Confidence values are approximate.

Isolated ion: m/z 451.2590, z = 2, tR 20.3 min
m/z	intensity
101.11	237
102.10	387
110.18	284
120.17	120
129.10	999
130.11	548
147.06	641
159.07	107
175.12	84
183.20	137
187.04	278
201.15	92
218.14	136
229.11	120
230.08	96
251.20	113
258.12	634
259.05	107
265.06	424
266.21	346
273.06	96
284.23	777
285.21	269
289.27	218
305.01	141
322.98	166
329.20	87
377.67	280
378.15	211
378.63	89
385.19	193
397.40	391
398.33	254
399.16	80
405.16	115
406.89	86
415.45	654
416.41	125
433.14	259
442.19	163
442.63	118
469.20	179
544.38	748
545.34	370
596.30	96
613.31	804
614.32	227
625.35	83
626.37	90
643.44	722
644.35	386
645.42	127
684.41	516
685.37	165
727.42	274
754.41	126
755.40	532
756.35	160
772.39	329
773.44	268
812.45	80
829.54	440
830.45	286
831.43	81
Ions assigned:
ion	m/z
y1-H2O+	129.10
b5+	613.31
y5+	544.38
y6+	643.44
y1+	147.06
b7+	755.40
b6+	684.41
a1+	102.10
y6+ isotope	644.35
y7+	772.39
a7+	727.42
b5+ isotope	614.32
y3+	289.27
b6+ isotope	685.37
prec-H2O++	442.19
b7+ isotope	756.35
y2+	218.14
y7-H2O+	754.41
b2+	259.05
b5-NH3+	596.30
y2-NH3+	201.15
y6-NH3+	626.37
Assignment: EEVVRAAK, 99%
Chemical formula: C38H68N12O13 | Calculated mass: 900.5029 Da | Backbone bonds with an ion: 6 of 7 | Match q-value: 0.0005 | From protein: Integrin alpha-10 (ITGA10, O75578) | Residues: 226-233 | Protein's organism: Homo sapiens | Residues the ladder does not order: V4-R5

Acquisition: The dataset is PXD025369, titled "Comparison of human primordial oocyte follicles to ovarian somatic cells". The sample is from Homo sapiens. Sample conditions: clinical group: ovarian surgery patients. Proteolytic enzyme: trypsin. Peptides were fragmented with HCD and the spectra were recorded on Orbitrap Eclipse. The fragment scans are low resolution (about ±0.5 m/z).